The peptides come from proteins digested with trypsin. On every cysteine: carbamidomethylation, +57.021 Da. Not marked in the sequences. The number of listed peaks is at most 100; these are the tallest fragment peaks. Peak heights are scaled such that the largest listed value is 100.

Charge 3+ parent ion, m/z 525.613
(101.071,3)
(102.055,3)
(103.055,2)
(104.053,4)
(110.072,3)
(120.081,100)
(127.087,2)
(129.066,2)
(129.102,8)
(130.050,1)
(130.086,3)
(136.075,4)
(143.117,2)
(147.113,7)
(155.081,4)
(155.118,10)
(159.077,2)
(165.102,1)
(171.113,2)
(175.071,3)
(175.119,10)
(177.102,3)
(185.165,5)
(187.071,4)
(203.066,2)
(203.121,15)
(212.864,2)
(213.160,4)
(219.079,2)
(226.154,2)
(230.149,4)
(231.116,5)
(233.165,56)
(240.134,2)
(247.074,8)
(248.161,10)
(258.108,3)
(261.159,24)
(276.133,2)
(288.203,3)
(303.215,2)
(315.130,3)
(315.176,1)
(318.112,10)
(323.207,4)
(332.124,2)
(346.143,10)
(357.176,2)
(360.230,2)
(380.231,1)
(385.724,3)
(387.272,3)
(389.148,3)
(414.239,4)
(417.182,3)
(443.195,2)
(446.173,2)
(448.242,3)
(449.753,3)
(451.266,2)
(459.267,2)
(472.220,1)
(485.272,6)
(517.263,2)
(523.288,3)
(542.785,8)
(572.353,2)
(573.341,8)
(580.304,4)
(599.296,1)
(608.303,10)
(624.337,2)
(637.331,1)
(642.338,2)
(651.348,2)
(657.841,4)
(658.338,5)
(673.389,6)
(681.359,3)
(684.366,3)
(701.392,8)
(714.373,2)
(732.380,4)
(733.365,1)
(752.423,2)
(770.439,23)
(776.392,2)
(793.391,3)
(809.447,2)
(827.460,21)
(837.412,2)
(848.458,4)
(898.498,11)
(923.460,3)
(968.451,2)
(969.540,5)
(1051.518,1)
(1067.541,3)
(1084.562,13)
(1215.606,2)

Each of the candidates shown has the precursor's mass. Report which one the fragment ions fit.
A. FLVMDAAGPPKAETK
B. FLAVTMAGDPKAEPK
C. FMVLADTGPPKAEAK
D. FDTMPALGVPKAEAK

A
Per candidate, the matched b and y ions number 20 for A, 4 for B, 6 for C and 2 for D.

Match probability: 99%
Peak assignments:
101.071  internal-AG-CO
102.055  imm. E
104.053  imm. M
120.081  imm. F
127.087  internal-GP-CO
129.066  internal-AG
129.102  y1-H2O
130.086  y1-NH3
147.113  y1
155.081  internal-GP
159.077  internal-DA-CO
185.165  internal-LV-CO
187.071  internal-DA
203.121  internal-VM-CO
213.160  internal-LV
219.079  internal-MD-CO
226.154  internal-PK
230.149  y2-H2O
231.116  internal-VM
233.165  a2
247.074  internal-MD
248.161  y2
258.108  internal-DAA
261.159  b2
315.130  internal-DAAG
318.112  internal-MDA
323.207  internal-PPK
346.143  internal-VMD
360.230  b3
380.231  internal-GPPK
385.724  y7^2
389.148  internal-MDAA
414.239  y8^2
417.182  internal-VMDA
448.242  y4
449.753  y9^2
485.272  y10^2
523.288  internal-PPKAE
542.785  y11^2
599.296  y12-H2O^2
608.303  y12^2
624.337  internal-PPKAET
657.841  y13^2
658.338  y13^2 M+1
673.389  y6
714.373  y14^2
752.423  y7-H2O
770.439  y7
809.447  y8-H2O
827.460  y8
898.498  y9
969.540  y10
1067.541  y11-NH3
1084.562  y11
1215.606  y12